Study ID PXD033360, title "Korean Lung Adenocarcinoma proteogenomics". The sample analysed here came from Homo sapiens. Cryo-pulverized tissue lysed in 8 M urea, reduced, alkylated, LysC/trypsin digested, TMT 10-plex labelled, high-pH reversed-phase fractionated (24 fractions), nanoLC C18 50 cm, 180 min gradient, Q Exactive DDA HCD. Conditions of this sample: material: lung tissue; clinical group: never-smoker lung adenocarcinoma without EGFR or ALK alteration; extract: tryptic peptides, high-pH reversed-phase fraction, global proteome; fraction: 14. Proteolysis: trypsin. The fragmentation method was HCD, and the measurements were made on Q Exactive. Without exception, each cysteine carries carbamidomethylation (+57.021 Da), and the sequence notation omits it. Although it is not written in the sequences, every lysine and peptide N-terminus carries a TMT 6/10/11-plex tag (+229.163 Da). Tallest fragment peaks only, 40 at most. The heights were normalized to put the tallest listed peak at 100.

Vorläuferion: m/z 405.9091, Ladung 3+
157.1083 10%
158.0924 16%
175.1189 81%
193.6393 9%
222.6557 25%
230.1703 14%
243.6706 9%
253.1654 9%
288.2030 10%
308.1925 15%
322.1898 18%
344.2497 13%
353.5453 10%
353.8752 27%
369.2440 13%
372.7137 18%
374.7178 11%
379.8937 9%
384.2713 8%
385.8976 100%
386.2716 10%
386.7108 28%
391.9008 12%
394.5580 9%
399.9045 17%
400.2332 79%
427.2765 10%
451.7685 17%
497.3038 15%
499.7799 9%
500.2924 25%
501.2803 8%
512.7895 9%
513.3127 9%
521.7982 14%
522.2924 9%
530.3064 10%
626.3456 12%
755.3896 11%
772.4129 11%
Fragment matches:
| m/z | ion |
|---|---|
| 157.1083 | y1-H2O |
| 158.0924 | y1-NH3 |
| 175.1189 | y1 |
| 193.6393 | b1++ |
| 222.6557 | y3++ |
| 230.1703 | whole tag |
| 322.1898 | b3++ |
| 386.2716 | b1 |
| 386.7108 | b4++ |
| 399.9045 | p-H2O+++ |
| 400.2332 | p-NH3+++ |
| 427.2765 | y3-NH3 |
| 497.3038 | b2-NH3 |
| 512.7895 | b6-NH3++ |
| 626.3456 | b3-NH3 |
| 755.3896 | b4-NH3 |
| 772.4129 | b4 |
Sequences that fit: {"RQEELRR": 0.80}
Neutral mass: 1214.705 Da